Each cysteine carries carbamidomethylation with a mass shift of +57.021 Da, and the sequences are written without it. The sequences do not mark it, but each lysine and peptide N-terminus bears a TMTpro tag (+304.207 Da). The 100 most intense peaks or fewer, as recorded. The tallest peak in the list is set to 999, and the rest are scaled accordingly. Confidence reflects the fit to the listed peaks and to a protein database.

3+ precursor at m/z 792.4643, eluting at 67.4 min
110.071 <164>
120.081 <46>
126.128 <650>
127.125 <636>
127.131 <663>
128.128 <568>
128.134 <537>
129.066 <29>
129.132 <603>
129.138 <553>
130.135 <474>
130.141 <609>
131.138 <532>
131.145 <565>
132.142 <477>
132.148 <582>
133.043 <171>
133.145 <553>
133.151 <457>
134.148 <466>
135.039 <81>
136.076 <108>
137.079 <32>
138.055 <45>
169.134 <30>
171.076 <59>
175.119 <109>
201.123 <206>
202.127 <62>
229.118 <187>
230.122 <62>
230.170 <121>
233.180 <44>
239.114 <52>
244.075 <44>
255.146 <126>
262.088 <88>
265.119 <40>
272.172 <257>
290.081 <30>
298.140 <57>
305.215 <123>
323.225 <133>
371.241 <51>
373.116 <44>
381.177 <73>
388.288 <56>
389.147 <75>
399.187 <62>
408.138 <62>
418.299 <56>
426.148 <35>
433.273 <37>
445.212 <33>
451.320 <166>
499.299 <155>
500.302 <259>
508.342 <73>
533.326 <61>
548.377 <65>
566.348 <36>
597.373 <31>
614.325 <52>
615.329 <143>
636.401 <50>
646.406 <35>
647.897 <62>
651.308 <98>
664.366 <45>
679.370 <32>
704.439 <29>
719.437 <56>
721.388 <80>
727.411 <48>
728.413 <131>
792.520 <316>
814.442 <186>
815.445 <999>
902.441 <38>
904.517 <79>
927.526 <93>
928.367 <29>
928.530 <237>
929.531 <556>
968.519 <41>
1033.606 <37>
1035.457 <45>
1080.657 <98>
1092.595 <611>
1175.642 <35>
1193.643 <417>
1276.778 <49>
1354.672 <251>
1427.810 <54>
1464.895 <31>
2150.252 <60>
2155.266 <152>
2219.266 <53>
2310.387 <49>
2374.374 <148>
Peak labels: 451.320 is y1 | 508.342 is y2 | 636.401 is y3 | 968.519 is y6 | 418.299 is b1 | 533.326 is b2 | 1080.657 is b4 | 597.373 is b5 2+ | 647.897 is b6 2+ | 704.439 is b7 2+ | 1464.895 is b8 | 719.437 is y4-CH4SO | 904.517 is y6-CH4SO | 1276.778 is b6-H2O | 305.215 is cleaved tag | 126.128 is reporter ion | 127.125 is reporter ion | 127.131 is reporter ion | 128.128 is reporter ion | 128.134 is reporter ion | 129.132 is reporter ion | 129.138 is reporter ion | 130.135 is reporter ion | 130.141 is reporter ion | 131.138 is reporter ion | 131.145 is reporter ion | 132.142 is reporter ion | 132.148 is reporter ion | 133.145 is reporter ion | 133.151 is reporter ion | 134.148 is reporter ion
Proposed sequence: LDKDLTIGQM(+15.99)QGK [strong]
Mods: oxidation on M10
Precursor error: -0.0 ppm
Matched intensity: 54%
Bonds covered: 10 of 12
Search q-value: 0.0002
Organism: Rattus norvegicus

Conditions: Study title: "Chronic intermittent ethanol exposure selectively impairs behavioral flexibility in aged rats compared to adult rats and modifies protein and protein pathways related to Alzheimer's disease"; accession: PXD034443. This one is from Rattus norvegicus. Experimental condition: material: hippocampus; time: young adult (8 weeks old at start); tmt mix: ethanol gavage and water gavage rats; fraction: 9. The digest was prepared with trypsin. The data come from Q Exactive HF.